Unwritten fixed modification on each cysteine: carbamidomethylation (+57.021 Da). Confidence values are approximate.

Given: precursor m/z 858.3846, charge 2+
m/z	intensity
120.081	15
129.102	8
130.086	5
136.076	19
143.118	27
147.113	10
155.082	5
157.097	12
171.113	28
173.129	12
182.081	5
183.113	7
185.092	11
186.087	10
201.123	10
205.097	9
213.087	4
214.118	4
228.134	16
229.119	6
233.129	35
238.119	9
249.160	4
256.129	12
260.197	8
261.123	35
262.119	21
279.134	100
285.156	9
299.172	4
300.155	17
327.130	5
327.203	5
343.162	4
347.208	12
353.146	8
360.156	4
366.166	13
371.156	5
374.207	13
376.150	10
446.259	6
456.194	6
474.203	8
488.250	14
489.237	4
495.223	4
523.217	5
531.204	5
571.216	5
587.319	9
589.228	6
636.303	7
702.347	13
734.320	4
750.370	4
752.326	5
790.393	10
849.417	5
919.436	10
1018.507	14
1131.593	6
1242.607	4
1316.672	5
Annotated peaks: {"120.081": "immonium F", "136.076": "immonium Y", "182.081": "y1", "238.119": "internal PGT-H2O", "256.129": "internal PGT", "261.123": "y2-H2O", "279.134": "y2", "327.203": "internal LNV", "360.156": "b3", "366.166": "y3", "371.156": "internal DPGT", "374.207": "internal PYL", "376.150": "internal DPY", "474.203": "internal PGTMS", "488.250": "internal PYLN", "489.237": "internal DPYL", "495.223": "a4", "523.217": "b4", "587.319": "internal PYLNV", "636.303": "b5", "702.347": "internal PYLNVD", "734.320": "y7-H2O", "752.326": "y7", "849.417": "b7"}
Best match: FDPYLNVDPGTMSPY - 99%
Modifications: none; Formula: C79H110N16O25S; Theoretical neutral mass: 1714.7549 Da; Matched intensity: 45%; Backbone bonds with an ion: 8 of 14; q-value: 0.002; Source protein: CTP synthase (pyrG, P65923); Residues: 40-54; Species: Staphylococcus aureus; Peptide ends: one end was not made by the enzyme; Stretches of unproven order: F1-P3, N6-V7, P9-M12

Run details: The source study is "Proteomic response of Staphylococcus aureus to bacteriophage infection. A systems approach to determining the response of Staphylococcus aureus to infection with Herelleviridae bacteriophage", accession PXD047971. Origin (species): Staphylococcus aureus. Conditions of this sample: strain: SA191REV (sequence type 239); material: cells; medium: LB. Digestion protease: trypsin. Measured on Q Exactive HF.